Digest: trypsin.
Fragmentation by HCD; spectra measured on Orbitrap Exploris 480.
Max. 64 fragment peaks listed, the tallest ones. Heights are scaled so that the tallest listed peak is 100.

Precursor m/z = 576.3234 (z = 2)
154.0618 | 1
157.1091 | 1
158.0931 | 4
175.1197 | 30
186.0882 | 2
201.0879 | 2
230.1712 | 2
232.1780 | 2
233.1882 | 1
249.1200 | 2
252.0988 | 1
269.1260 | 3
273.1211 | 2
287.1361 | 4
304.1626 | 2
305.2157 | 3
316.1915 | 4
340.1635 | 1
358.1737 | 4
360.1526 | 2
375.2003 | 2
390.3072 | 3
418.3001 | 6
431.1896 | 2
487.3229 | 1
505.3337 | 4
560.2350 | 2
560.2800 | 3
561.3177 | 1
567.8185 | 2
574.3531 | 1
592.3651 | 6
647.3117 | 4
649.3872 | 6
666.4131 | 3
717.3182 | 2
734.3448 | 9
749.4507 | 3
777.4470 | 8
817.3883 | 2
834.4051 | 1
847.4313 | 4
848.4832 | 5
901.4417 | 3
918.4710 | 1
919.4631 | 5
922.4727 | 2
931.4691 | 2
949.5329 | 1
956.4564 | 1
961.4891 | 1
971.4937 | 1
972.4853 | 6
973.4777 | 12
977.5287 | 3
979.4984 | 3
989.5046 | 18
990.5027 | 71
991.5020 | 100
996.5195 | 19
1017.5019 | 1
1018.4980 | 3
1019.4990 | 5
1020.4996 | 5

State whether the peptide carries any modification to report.
Yes. To report: a TMTpro tag on the N-terminus.

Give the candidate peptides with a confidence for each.
[+304.2071]-LSSGQAER 0.99

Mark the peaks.
y1-H2O+ (157.1091), y1-NH3+ (158.0931), y1+ (175.1197), int. SGQ (273.1211), y2-NH3+ (287.1361), y2+ (304.1626), cleaved tag (305.2157), y3-NH3+ (358.1737), int. SSGQ (360.1526), y3+ (375.2003), a1+ (390.3072), b1+ (418.3001), b2-H2O+ (487.3229), b2+ (505.3337), y5+ (560.2800), b3-H2O+ (574.3531), b3+ (592.3651), y6+ (647.3117), b4+ (649.3872), y7-NH3+ (717.3182), y7+ (734.3448), a5+ (749.4507), b5+ (777.4470), b6+ (848.4832), a7+ (949.5329), b7+ (977.5287)

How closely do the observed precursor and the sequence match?
The computed m/z is 576.3206; the error is therefore +4.8 ppm.

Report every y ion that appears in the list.
y1, y2, y3, y5, y6 and y7.